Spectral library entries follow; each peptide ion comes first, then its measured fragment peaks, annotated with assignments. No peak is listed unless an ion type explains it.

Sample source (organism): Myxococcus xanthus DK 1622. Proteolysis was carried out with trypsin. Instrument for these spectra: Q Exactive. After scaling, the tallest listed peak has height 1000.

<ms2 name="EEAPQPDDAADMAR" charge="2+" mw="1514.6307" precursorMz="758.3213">
<masses>141.103 169.097 175.118 198.124 213.087 226.119 231.098 241.081 246.156 259.092 297.155 312.118 330.130 377.196 426.198 481.207 492.225 536.229 563.258 585.251 593.762 629.268 634.294 749.322 864.349 961.403 1072.432 1089.457 1186.515 1257.546</masses>
<heights>27 31 48 127 15 667 64 68 16 136 48 38 42 102 14 43 34 34 36 55 121 21 109 91 30 1000 45 40 164 11</heights>
<assignment>"AP-28 internal" "AP internal" "y1" "PQ-28 internal" "PD internal" "PQ internal" "a2" "b2-18" "y2" "b2" "APQ internal" "b3-18" "b3" "y3" "EAPQ internal" "y9^2" "y4" "y10-18^2" "y5" "y11-17^2" "y11^2" "y12^2" "y6" "y7" "y8" "y9" "y10-17" "y10" "y11" "y12"</assignment>
</ms2>
Confidence: very high, 99%

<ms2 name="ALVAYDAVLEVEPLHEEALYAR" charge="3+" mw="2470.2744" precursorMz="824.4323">
<masses>171.113 175.119 185.129 185.165 201.123 213.160 215.139 229.118 235.109 243.135 279.098 284.197 286.139 334.179 342.202 350.135 355.234 409.218 449.206 494.749 599.816 655.328 713.871 722.381 769.386 778.392 803.428 834.937 851.419 884.471 919.992 977.502 988.491 1059.030 1094.548 1135.578 1198.621 1327.660 1426.738 1555.781 1556.779 1668.860</masses>
<heights>134 204 1000 106 166 84 105 84 96 170 94 630 168 162 101 289 153 101 137 93 300 129 96 89 91 141 78 320 196 134 130 127 216 117 159 90 906 404 237 177 200 230</heights>
<assignment>"VA internal" "y1" "b2" "LV-28 internal" "EV-28 internal" "LV internal" "LE-28 internal" "EV internal" "AY internal" "LE internal" "YD internal" "b3" "DAV internal" "VAY internal" "VLE internal" "AYD internal" "b4" "y3" "VAYD internal" "y8^2" "y10^2" "y11-18^2" "y12^2" "y6" "y13-18^2" "y13^2" "b8" "y14^2" "y7" "y15^2" "y16^2" "y17^2" "y8" "y18^2" "y19^2" "y20-17^2" "y10" "y11" "y12" "y13" "y13+i" "y14"</assignment>
</ms2>
Confidence: very high, 99%